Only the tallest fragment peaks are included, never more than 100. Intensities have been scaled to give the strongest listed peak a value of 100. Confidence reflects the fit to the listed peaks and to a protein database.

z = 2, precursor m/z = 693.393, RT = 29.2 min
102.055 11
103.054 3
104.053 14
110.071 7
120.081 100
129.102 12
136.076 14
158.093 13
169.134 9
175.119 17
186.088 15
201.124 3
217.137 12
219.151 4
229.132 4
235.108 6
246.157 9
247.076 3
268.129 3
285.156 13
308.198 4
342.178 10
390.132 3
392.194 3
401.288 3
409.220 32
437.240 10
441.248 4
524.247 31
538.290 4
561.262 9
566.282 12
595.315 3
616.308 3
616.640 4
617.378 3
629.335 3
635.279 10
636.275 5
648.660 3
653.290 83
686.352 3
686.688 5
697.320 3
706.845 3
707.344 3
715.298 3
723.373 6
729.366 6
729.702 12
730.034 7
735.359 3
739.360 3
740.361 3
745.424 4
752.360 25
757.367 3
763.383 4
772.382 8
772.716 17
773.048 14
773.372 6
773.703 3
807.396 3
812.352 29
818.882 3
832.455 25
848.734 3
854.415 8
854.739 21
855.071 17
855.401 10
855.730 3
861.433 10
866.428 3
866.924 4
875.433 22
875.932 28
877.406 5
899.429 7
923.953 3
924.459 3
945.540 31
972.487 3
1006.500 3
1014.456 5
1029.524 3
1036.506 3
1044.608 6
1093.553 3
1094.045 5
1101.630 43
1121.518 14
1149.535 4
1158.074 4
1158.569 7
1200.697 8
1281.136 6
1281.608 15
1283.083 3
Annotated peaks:
m/z 175.12: y1
m/z 401.29: y3
m/z 745.42: y6
m/z 832.46: y7
m/z 945.54: y8
m/z 1044.61: y9
m/z 1101.63: y10
m/z 1200.70: y11
m/z 186.09: b2
m/z 285.16: b3
m/z 342.18: b4
m/z 441.25: b5
m/z 268.13: b3-NH3
m/z 158.09: a2
Suggested sequence: NAVGVISQTDILR (confidence 0.99)
Elemental formula: C59H104N18O20
Theoretical neutral mass: 1384.7674 Da
Matched intensity: 19%
Source protein: CBS domain (MMP0908, Q6LYT0)
Position in protein: 109-121
Residues the ladder does not order: N1-A2, Q8-D10
Probably mixed in: IMGHRQPGEDYKTVHPPLEEMDFVEDYAR, 5+, precursor 692.73. Ions: y2 246.16, y3 409.22, y4 524.25, b5 595.32, y5 653.29, b6 723.37, y6 752.36, y7 899.43, y8 1014.46, b10 1121.52

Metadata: The study covers Nitratidesulfovibrio vulgaris str. Hildenborough and Methanococcus maripaludis S2. The sample: treatment: monoculture; material: whole cells; medium: CCMA medium, anaerobic, 37 °C; time: stationary phase. Peptides were produced with trypsin as the protease. Acquisition details: instrument Orbitrap Exploris 480, fragmentation HCD.